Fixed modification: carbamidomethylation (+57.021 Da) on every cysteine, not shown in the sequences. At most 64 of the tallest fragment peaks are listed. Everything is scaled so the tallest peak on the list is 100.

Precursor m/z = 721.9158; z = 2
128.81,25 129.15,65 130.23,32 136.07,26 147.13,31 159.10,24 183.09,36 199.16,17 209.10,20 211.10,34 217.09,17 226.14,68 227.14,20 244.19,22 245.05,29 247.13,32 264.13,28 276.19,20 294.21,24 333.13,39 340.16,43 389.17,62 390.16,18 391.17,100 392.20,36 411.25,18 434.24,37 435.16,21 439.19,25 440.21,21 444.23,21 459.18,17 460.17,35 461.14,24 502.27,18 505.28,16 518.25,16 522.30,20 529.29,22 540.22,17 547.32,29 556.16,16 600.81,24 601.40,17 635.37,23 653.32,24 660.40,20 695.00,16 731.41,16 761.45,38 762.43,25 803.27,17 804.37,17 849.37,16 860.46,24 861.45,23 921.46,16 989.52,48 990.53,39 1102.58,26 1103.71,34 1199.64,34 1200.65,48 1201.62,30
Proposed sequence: DKPLEVTLLTWK
Conf.: almost certain
Modified residues: none | Molecular formula: C68H111N15O19 | Mass error: -0.7 ppm | Backbone bonds with an ion: 10 of 11 | Protein match: Extracellular solute-binding protein, family 5 (Tery_1920, Q113Z9)
Peaks accounted for:
226.14	b(2)-H2O
129.15	y(1)-H2O
989.52	y(8)
333.13	y(2)
990.53	y(8) 13C
761.45	y(6)
434.24	y(3)
1199.64	y(10)
147.13	y(1)
547.32	y(4)
1102.58	y(9)
159.10	imm(W)
860.46	y(7)
244.19	b(2)
529.29	y(4)-H2O
660.40	y(5)
505.28	b(9)++

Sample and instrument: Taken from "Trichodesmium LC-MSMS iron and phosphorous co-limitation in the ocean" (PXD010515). The analysed material came from Trichodesmium erythraeum IMS101. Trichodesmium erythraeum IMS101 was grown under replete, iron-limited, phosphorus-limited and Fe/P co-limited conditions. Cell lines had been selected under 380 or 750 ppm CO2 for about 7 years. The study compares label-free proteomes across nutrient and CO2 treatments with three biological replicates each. Recorded for this sample: strain: IMS101. Enzyme: trypsin. Instrument | Orbitrap Fusion. Low-resolution MS/MS; allow 0.5 m/z on fragment masses.